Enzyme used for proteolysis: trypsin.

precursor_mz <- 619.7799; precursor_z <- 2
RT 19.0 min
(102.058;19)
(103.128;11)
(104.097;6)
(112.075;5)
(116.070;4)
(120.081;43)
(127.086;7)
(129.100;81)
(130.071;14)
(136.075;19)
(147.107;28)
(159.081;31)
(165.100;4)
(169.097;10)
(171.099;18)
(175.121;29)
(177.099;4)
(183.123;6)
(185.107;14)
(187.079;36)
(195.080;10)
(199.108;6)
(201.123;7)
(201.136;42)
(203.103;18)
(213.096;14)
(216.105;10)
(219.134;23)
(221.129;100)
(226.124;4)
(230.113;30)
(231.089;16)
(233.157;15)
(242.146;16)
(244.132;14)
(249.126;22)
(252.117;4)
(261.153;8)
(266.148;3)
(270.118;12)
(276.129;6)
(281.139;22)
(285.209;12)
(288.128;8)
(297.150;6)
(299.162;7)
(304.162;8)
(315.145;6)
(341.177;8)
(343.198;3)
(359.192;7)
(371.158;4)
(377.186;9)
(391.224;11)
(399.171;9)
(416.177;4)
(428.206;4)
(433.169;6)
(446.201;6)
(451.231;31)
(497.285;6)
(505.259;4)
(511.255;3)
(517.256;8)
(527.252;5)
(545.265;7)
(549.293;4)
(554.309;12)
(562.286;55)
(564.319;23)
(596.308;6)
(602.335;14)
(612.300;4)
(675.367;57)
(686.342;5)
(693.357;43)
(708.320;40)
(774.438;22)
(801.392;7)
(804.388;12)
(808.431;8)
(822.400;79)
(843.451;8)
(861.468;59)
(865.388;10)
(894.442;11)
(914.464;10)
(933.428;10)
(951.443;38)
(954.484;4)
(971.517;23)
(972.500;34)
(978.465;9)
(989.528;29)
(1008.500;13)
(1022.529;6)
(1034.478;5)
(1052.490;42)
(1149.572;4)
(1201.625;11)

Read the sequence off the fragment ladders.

The uncharged mass of the precursor at m/z 619.7799 (2+) is 1237.545 Da.

y ions in order from the C-terminus, measured from water plus a proton (19.018):
y1 175.121: +156.103 = R
y2 304.162: +129.041 = E
y3 451.231: +147.069 = F
y4 564.319: +113.088 = L/I
y5 693.357: +129.038 = E
y6 822.400: +129.043 = E
y7 951.443: +129.043 = E
y8 1052.490: +101.047 = T
Going from the last y ion to the whole peptide (MH+): 186.06 = a gap that may be W, or A + D, or E + G (this step gives no order)

These singly charged ions give only part of the sequence: <gap 186.06>TEEELFER. Mass does not tell L from I, so L stands for either.

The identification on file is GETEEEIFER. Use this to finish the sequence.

Gap 186.06 -> GE (186.064)
Its calculated mass is 1237.546 Da, and the precursor gives 1237.545.

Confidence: 99%
Peak identities: 120.081 = immonium F, 175.121 = y1, 304.162 = y2, 451.231 = y3, 564.319 = y4, 693.357 = y5, 804.388 = y6-H2O, 822.400 = y6, 933.428 = y7-H2O, 951.443 = y7, 1034.478 = y8-H2O, 1052.490 = y8